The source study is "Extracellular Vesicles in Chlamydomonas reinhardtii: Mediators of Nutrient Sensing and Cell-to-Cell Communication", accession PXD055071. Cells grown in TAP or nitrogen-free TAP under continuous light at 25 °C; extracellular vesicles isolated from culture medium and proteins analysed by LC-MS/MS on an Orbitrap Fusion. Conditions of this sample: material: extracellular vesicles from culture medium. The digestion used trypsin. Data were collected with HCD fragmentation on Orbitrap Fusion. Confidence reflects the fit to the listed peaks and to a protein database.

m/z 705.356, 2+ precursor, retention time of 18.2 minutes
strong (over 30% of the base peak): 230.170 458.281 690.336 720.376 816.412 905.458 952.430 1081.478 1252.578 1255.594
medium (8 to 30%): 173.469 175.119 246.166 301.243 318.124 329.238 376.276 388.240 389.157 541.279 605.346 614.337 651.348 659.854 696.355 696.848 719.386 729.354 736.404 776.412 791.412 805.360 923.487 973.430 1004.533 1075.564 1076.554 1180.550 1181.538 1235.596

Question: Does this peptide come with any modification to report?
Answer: Yes, a TMT 6/10/11-plex tag on the N-terminus and carbamidomethylation on C9.

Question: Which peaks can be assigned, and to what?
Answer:
- 175.119: y1
- 230.170: tag ion
- 301.243: a1
- 318.124: y2-NH3
- 329.238: b1
- 389.157: y3-NH3
- 458.281: b2
- 605.346: b3
- 690.336: y6
- 696.355: parent-H2O++
- 696.848: parent-NH3++
- 720.376: b4
- 791.412: b5
- 805.360: y7
- 905.458: b6
- 952.430: y8
- 1004.533: b7
- 1075.564: b8
- 1081.478: y9
- 1235.596: b9

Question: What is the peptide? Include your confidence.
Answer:
#1 [TMT6plex]-VEFDANVAC[Carbamidomethyl]R [very high]

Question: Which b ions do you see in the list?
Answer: b1, b2, b3, b4, b5, b6, b7, b8 and b9.